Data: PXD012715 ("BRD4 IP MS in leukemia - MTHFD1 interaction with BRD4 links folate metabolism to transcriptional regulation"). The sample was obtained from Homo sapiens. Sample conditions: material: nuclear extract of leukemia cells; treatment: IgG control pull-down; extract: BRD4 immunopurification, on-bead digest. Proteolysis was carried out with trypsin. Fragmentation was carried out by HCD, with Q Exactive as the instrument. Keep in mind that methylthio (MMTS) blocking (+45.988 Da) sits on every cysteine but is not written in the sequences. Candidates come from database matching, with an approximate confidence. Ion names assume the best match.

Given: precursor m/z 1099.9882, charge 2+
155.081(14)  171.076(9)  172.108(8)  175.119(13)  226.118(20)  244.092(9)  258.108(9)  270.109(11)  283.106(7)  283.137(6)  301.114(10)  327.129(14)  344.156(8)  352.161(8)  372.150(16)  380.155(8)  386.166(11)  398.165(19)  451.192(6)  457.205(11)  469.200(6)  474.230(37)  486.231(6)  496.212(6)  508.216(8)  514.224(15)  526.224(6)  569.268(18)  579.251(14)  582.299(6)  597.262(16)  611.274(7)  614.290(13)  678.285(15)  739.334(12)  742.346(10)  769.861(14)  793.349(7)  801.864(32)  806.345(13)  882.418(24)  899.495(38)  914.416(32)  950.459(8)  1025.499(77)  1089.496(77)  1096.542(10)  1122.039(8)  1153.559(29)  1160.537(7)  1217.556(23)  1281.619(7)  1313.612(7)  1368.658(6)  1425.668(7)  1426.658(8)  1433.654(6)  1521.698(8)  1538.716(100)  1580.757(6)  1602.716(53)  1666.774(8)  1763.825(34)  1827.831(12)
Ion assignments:
155.081  internal-PG
171.076  internal-P[+15.9949]G
175.119  y1
226.118  internal-GAP
244.092  b3
258.108  internal-P[+15.9949]GS
283.106  b4-H2O
283.137  internal-GAPG
301.114  b4
344.156  y3-NH3
372.150  b5
386.166  internal-P[+15.9949]GSQ
451.192  b6-H2O
457.205  y4-NH3
469.200  b6
474.230  y4
508.216  b7-H2O
514.224  internal-P[+15.9949]GSQGA
526.224  b7
569.268  a8
579.251  b8-H2O
597.262  b8
614.290  y6-CH4SO
678.285  y6
742.346  y7-CH4SO
769.861  y16-CH4SO++
793.349  y16-NH3++
801.864  y16++
806.345  y7
882.418  y19-CH4SO++
914.416  y19++
1025.499  y10-CH4SO
1089.496  y10
1096.542  y11-CH4SO
1153.559  y12-CH4SO
1160.537  y11
1217.556  y12
1281.619  y13-CH4SO
1425.668  y15-CH4SO
1521.698  b18
1538.716  y16-CH4SO
1602.716  y16
1666.774  y18-CH4SO
1763.825  y19-CH4SO
1827.831  y19
Leading candidate: GDAGAPGAP[+15.9949]GSQGAP[+15.9949]GLQGM[+15.9949]P[+15.9949]GER (70%)
Measured neutral mass: 2197.962 Da